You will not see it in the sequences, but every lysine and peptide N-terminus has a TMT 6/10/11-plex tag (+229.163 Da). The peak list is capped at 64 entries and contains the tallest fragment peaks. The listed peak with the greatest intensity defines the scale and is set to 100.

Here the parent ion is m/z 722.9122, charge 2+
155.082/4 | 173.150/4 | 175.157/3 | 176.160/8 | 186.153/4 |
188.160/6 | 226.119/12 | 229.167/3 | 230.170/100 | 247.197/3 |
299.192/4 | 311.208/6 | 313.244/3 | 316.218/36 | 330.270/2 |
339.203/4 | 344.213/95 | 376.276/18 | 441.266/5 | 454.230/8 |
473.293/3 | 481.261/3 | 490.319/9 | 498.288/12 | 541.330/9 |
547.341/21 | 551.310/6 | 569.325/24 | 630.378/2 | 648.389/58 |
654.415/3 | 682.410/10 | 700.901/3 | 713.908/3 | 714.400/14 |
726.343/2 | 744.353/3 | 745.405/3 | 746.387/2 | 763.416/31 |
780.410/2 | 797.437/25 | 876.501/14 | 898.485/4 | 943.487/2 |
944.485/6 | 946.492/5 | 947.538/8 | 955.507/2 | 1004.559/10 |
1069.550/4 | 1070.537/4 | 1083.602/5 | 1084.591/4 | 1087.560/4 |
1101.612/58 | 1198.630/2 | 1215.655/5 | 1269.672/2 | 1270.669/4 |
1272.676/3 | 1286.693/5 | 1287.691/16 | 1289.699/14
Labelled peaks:
m/z 376.276: y1 +K
m/z 490.319: y2 +N
m/z 547.341: y3 +G
m/z 648.389: y4 +T
m/z 763.416: y5 +D
m/z 876.501: y6 +I
m/z 947.538: y7 +A
m/z 1004.559: y8 +G
m/z 1101.612: y9 +P
m/z 551.310: y9++
m/z 344.213: b1 +N
m/z 441.266: b2 +P
m/z 498.288: b3 +G
m/z 569.325: b4 +A
m/z 682.410: b5 +I
m/z 797.437: b6 +D
m/z 898.485: b7 +T
m/z 955.507: b8 +G
m/z 1069.550: b9 +N
m/z 473.293: y2-NH3
m/z 630.378: y4-H2O
m/z 745.405: y5-H2O
m/z 746.387: y5-NH3
m/z 1083.602: y9-H2O
m/z 1084.591: y9-NH3
m/z 481.261: b3-NH3
m/z 780.410: b6-NH3
m/z 316.218: a1
m/z 541.330: a4
m/z 654.415: a5
m/z 713.908: prec-H2O++
m/z 714.400: prec-NH3++
m/z 155.082: internal PG
m/z 226.119: internal PGA
m/z 339.203: internal PGAI
m/z 454.230: internal PGAID
m/z 230.170: cleaved tag
Candidates: {"NPGAIDTGNK": "high"}
Elemental formula: C56[13C]8H107N15[15N]2O20
Calculated monoisotopic mass: 1443.8087 Da
Mass error: +0.8 ppm
Intensity explained: 83%
Backbone bonds with an ion: 9 of 9
Protein match: LD30822p (Dmel\CG6293, Q9VH02)
Location: 475-484
Species: Drosophila melanogaster
Observed mass: 1443.810 Da

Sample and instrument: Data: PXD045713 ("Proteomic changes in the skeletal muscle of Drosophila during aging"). Biological source: Drosophila melanogaster. Conditions of this sample: run type: fraction series; strain: w1118; material: thorax (skeletal muscle), male; mixed conditions: age 1 week and 8 weeks; fraction: 15. Digestion enzyme: trypsin. The fragmentation method was HCD, and the measurements were made on Orbitrap Fusion.